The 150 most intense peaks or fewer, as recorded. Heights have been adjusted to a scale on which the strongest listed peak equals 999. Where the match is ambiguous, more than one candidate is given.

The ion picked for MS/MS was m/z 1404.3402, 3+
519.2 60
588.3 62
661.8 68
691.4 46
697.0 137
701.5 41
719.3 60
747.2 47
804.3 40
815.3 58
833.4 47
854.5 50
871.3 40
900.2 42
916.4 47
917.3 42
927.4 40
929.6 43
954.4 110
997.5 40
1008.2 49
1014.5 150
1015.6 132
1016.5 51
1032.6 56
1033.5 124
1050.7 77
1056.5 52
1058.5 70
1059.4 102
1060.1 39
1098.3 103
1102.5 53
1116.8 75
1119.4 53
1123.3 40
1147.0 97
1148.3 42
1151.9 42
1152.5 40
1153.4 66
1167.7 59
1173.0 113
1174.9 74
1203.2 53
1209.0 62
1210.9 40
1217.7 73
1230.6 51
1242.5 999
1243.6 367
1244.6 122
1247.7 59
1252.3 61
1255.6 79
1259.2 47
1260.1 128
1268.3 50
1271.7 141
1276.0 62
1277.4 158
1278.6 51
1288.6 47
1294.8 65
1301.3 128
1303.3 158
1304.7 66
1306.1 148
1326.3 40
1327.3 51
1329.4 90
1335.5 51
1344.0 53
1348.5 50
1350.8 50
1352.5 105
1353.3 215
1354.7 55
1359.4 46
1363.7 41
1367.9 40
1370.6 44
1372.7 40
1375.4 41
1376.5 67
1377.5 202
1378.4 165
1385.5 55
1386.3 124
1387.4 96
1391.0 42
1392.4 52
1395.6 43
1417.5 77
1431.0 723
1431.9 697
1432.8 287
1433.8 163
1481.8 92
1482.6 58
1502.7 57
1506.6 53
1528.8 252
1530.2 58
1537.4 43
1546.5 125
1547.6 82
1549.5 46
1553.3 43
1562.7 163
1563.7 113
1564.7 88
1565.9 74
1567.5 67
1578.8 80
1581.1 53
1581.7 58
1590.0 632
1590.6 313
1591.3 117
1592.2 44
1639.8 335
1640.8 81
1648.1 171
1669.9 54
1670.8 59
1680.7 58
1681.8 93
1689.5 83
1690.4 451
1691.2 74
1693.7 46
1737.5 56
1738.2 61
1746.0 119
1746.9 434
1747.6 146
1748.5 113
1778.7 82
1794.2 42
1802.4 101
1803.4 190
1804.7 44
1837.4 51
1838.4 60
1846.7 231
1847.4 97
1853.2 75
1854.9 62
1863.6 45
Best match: unknown
Measured neutral mass: 4209.999 Da

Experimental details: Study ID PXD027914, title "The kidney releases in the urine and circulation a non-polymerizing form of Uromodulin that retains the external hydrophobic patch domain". Organism of origin: Homo sapiens. The sample: method: Orbitrap Fusion Lumos, trypsin digest, CID. Protease used: trypsin. MS/MS fragmentation: CID. The fragment scans are low resolution (about ±0.5 m/z).